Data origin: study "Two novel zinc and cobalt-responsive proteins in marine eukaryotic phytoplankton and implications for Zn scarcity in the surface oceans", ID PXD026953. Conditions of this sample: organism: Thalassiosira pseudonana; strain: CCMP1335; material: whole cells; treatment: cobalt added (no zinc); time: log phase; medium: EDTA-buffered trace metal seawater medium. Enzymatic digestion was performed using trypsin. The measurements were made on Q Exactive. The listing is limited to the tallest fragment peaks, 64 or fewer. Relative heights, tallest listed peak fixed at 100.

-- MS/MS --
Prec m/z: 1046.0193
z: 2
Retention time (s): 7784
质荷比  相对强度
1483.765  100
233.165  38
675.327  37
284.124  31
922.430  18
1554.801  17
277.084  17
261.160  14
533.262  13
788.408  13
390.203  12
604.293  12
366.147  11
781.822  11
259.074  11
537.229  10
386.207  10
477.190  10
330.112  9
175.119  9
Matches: {"FLEM[Oxidation]APADLDALIAAEEQK": "90%"}
PTMs: oxidation on M4 | Molecular formula: C92H147N21O32S | Calculated mass: 2090.0242 Da | Intensity explained: 83% | Bond coverage: 8 of 18 | Measured neutral mass: 2090.024 Da | Order not shown by the fragments: F1-L2, P6-L12, E16-K19
Matched peaks: {"y4": 533.262, "y5": 604.293, "y6": 675.327, "y7": 788.408, "y14": 1483.765, "y15": 1554.801, "b2": 261.160, "b3": 390.203, "b4": 537.229, "y3-H2O": 386.207, "a2": 233.165, "internal EM[Oxidation]-H2O": 259.074, "internal EM[Oxidation]": 277.084, "internal PAD": 284.124}